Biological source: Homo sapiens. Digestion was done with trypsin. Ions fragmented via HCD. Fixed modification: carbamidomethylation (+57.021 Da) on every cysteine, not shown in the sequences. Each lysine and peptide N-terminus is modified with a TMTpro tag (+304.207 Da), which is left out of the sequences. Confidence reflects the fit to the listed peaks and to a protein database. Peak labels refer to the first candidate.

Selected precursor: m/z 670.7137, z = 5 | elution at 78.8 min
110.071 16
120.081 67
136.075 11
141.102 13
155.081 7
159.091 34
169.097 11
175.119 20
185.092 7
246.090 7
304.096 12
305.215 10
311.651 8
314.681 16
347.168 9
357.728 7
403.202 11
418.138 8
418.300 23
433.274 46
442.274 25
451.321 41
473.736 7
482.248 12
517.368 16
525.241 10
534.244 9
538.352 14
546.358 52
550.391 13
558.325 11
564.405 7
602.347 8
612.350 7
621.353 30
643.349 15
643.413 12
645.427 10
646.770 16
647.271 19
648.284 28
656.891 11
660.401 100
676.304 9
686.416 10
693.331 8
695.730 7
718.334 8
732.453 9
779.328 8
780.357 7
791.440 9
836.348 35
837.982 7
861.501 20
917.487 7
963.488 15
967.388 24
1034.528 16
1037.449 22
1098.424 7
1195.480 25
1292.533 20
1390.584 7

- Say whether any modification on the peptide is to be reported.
  None.

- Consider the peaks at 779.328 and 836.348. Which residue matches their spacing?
  Observed 57.020, residue mass 57.021, matched to glycine (G).

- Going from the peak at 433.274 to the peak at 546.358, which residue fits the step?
  Here the gap is 113.084, a match for leucine or isoleucine (L/I) with its residue mass of 113.084.

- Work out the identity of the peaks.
  175.119 y_1, 403.202 y_3, 534.244 y_4, 648.284 y_5, 779.328 y_6, 836.348 y_7, 967.388 y_8, 1098.424 y_9, 1195.480 y_10, 1292.533 y_11, 646.770 y_11++, 433.274 b_2, 546.358 b_3, 660.401 b_4, 791.440 b_5, 963.488 b_7, 1034.528 b_8, 141.102 internal PA-CO, 155.081 internal GP, 169.097 internal PA, 185.092 internal SP, 246.090 internal NM, 304.096 internal MGD, 418.138 internal NMGD, 525.241 internal PAGNQG, 120.081 immonium F, 305.215 tag ion, 647.271 y_11++ isotope

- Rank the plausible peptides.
  GAINMGDAFSPAPAGNQGPPPMMGMNMNNR
P(correct): 99%

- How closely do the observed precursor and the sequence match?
  The computed m/z is 670.7124; the error is therefore +2.0 ppm.